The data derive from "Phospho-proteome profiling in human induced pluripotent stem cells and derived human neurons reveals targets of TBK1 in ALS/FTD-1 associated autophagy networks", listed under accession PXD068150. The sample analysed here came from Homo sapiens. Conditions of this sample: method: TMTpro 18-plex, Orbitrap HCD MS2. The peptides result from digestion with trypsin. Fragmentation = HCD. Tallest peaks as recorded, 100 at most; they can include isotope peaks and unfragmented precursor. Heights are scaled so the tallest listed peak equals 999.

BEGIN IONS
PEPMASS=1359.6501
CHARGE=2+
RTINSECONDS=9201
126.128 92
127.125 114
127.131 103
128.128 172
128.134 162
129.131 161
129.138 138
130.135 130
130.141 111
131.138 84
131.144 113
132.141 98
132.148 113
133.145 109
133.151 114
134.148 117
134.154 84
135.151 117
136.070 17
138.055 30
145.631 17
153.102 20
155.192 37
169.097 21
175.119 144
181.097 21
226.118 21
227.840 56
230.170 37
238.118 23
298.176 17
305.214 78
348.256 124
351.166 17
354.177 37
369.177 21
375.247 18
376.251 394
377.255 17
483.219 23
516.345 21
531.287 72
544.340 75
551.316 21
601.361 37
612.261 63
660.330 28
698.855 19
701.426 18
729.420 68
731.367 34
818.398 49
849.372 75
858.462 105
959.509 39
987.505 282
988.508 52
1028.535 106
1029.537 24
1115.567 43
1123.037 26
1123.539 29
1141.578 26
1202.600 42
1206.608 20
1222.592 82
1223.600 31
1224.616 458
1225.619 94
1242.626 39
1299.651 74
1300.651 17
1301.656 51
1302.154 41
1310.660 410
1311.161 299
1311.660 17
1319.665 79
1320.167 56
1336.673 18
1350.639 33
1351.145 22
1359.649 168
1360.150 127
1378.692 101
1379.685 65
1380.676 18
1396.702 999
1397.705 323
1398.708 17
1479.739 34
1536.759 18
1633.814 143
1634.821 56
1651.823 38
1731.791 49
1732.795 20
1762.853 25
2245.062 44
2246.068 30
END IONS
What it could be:
1) (+304.21)-APAGQEEPGT(+79.97)PPSSPLSAEQLDR (prob. 0.99)
PTMs: a TMTpro tag on the N-terminus and phosphorylation on T10
Elemental formula: C106[13C]7H182N29[15N]2O44P
Calculated monoisotopic mass: 2717.2870 Da
Precursor error: -0.5 ppm
Cleavages seen: 17 of 22
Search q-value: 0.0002
Protein's organism: Homo sapiens
Matched peaks:
175.119  y(1)
531.287  y(4)
660.330  y(5)
731.367  y(6)
818.398  y(7)
1028.535  y(9)
1115.567  y(10)
1202.600  y(11)
1299.651  y(12)
1396.702  y(13)
698.855  y(13)^2
1731.791  y(16)
376.251  b(1)
544.340  b(3)
601.361  b(4)
729.420  b(5)
858.462  b(6)
987.505  b(7)
1141.578  b(9)
1378.692  y(13)-18
1479.739  y(14)-98
1536.759  y(15)-98
1633.814  y(16)-98
1762.853  y(17)-98
2245.062  y(22)-98
1123.037  y(22)-98^2
1224.616  b(10)-98
348.256  a(1)
516.345  a(3)
701.426  a(5)
959.509  a(7)
1310.660  precursor-98^2
1350.639  precursor-18^2
1359.649  precursor^2
169.097  PA internal
226.118  PAG internal
298.176  SPL internal
354.177  PAGQ internal
369.177  PPSS internal
483.219  PAGQE internal
612.261  PAGQEE internal
305.214  cleaved tag
126.128  tag reporter
127.125  tag reporter
127.131  tag reporter
128.128  tag reporter
128.134  tag reporter
129.131  tag reporter
129.138  tag reporter
130.135  tag reporter
130.141  tag reporter
131.138  tag reporter
131.144  tag reporter
132.141  tag reporter
132.148  tag reporter
133.145  tag reporter
133.151  tag reporter
134.148  tag reporter
134.154  tag reporter
135.151  tag reporter
377.255  b(1)+i
988.508  b(7)+i
1029.537  y(9)+i
1123.539  y(22)-98^2+i
1225.619  b(10)-98+i
1300.651  y(12)+i
1311.161  precursor-98^2+i
1311.660  precursor-98^2+2i
1351.145  precursor-18^2+i
1360.150  precursor^2+i
1379.685  y(13)-18+i
1397.705  y(13)+i
1398.708  y(13)+2i
1634.821  y(16)-98+i
1732.795  y(16)+i
2246.068  y(22)-98+i